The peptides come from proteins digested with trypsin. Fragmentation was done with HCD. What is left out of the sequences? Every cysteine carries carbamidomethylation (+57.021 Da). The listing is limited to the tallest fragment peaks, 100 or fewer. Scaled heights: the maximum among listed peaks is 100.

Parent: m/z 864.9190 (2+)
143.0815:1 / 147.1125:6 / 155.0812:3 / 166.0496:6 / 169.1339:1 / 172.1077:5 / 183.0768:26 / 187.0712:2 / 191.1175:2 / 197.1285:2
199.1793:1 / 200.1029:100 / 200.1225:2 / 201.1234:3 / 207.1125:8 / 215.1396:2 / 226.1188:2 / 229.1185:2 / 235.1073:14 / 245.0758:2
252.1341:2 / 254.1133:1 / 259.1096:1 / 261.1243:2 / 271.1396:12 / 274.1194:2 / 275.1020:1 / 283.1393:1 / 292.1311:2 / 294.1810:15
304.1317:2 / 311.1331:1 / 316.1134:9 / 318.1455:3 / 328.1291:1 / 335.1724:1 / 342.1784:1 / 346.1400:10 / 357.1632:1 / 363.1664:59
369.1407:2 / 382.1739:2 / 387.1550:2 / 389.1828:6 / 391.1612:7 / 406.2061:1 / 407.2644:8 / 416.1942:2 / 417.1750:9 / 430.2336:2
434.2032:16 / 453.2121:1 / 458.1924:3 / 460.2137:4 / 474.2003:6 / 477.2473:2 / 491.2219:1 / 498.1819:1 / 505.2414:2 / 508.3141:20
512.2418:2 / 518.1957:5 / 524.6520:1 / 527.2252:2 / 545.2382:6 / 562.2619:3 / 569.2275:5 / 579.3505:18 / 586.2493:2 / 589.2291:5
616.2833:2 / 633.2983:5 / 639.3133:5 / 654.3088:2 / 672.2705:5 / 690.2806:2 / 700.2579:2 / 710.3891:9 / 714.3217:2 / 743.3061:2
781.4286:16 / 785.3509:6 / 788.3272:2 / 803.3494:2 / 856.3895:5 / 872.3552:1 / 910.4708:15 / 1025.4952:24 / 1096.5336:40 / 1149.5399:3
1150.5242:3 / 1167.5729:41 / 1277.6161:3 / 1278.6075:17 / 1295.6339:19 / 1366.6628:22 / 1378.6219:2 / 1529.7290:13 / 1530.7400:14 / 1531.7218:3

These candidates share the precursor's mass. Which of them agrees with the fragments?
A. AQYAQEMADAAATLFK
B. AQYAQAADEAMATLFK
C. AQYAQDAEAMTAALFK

Final answer: B, AQYAQAADEAMATLFK. The counts of b and y ions that match are 13 for A, 19 for B and 12 for C.

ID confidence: confident, 99%
Ion assignments: 143.0815: internal AA, 147.1125: y1, 172.1077: a2, 183.0768: b2-17, 187.0712: internal AD, 197.1285: internal TL-18, 200.1029: b2, 207.1125: internal YA-28, 215.1396: internal TL, 235.1073: internal YA, 245.0758: internal DE, 271.1396: internal AQA, 274.1194: internal AMA, 292.1311: internal QY, 294.1810: y2, 304.1317: internal MAT, 316.1134: internal ADE, 335.1724: a3, 342.1784: internal AQAA, 346.1400: b3-17, 363.1664: b3, 406.2061: a4, 407.2644: y3, 416.1942: b4-18, 417.1750: b4-17, 434.2032: b4, 491.2219: internal QYAQ, 508.3141: y4, 545.2382: b5-17, 562.2619: b5, 579.3505: y5, 633.2983: b6, 639.3133: y12-18^2, 710.3891: y6, 781.4286: y7, 910.4708: y8, 1025.4952: y9, 1096.5336: y10, 1167.5729: y11, 1277.6161: y12-18, 1278.6075: y12-17, 1295.6339: y12, 1366.6628: y13, 1529.7290: y14, 1530.7400: y14 M+1